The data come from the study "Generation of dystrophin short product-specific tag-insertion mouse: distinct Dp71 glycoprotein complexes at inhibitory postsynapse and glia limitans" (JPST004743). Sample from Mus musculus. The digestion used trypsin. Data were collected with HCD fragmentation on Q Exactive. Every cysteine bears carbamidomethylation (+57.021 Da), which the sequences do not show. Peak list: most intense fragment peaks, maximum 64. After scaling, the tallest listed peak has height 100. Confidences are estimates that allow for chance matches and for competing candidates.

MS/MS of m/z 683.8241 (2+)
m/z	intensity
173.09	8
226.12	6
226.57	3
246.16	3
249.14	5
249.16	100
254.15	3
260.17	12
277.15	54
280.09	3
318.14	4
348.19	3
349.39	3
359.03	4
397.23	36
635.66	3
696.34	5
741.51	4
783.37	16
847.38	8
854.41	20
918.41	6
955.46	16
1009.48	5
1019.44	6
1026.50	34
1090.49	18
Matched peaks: a2 (249.16), b2 (277.15), y3 (397.23), y10-CH4SO (1026.50), y8-CH4SO (854.41), y10 (1090.49), y7-CH4SO (783.37), y9-CH4SO (955.46), y2 (260.17), y7 (847.38), AT internal (173.09), y9 (1019.44), y8 (918.41), y6-CH4SO (696.34), b3 (348.19)
Candidates:
1. YLATASTM(+15.99)DHAR(+14.02) (confidence 0.65)
2. YLATASTM(+15.99)D(+14.02)HAR (confidence 0.20)
Source protein: Myelin basic protein (Mbp, P04370)
Location: 146-157
Measured neutral mass: 1365.634 Da